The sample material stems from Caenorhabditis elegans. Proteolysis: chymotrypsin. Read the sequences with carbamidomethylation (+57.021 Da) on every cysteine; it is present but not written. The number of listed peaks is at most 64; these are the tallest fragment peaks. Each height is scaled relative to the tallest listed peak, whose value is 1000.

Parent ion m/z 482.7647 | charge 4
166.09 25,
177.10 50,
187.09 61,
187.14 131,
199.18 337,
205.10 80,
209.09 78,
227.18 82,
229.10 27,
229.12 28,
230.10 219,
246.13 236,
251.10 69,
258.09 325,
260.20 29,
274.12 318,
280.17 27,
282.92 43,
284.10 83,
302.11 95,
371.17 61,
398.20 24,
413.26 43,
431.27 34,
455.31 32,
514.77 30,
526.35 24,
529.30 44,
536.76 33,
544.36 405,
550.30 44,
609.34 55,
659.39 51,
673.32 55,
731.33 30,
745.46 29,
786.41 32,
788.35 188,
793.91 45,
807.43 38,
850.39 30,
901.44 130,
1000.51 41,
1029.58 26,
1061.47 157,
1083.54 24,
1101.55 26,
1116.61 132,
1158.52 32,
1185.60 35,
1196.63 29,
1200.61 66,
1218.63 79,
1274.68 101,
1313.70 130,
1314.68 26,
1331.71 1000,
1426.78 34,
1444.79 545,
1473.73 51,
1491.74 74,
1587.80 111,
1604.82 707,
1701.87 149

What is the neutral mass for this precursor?
Computed: 1927.030 Da. Method: (m/z − 1.00728) × 4.

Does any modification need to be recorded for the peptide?
None.

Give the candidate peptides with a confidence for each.
ILPCIGGTSVRDDQRKL
How sure: 99%

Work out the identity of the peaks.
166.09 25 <unknown>,
177.10 50 <unknown>,
187.09 61 <unknown>,
187.14 131 <unknown>,
199.18 337 <a2>,
205.10 80 <unknown>,
209.09 78 <unknown>,
227.18 82 <b2>,
229.10 27 <unknown>,
229.12 28 <unknown>,
230.10 219 <PC-CO internal>,
246.13 236 <unknown>,
251.10 69 <unknown>,
258.09 325 <PC internal>,
260.20 29 <y2>,
274.12 318 <unknown>,
280.17 27 <unknown>,
282.92 43 <unknown>,
284.10 83 <unknown>,
302.11 95 <unknown>,
371.17 61 <LPC internal>,
398.20 24 <unknown>,
413.26 43 <QRK internal>,
431.27 34 <unknown>,
455.31 32 <unknown>,
514.77 30 <unknown>,
526.35 24 <y4-H2O>,
529.30 44 <unknown>,
536.76 33 <unknown>,
544.36 405 <y4>,
550.30 44 <y9-NH3++>,
609.34 55 <y10++>,
659.39 51 <y5>,
673.32 55 <unknown>,
731.33 30 <unknown>,
745.46 29 <unknown>,
786.41 32 <unknown>,
788.35 188 <unknown>,
793.91 45 <y14-H2O++>,
807.43 38 <unknown>,
850.39 30 <unknown>,
901.44 130 <unknown>,
1000.51 41 <unknown>,
1029.58 26 <y8>,
1061.47 157 <unknown>,
1083.54 24 <unknown>,
1101.55 26 <unknown>,
1116.61 132 <y9>,
1158.52 32 <unknown>,
1185.60 35 <unknown>,
1196.63 29 <unknown>,
1200.61 66 <unknown>,
1218.63 79 <unknown>,
1274.68 101 <y11>,
1313.70 130 <y12-H2O>,
1314.68 26 <y12-NH3>,
1331.71 1000 <y12>,
1426.78 34 <y13-H2O>,
1444.79 545 <y13>,
1473.73 51 <unknown>,
1491.74 74 <unknown>,
1587.80 111 <y14-NH3>,
1604.82 707 <y14>,
1701.87 149 <y15>

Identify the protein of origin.
Eukaryotic initiation factor 4A (inf-1, P27639), residues 128 to 144.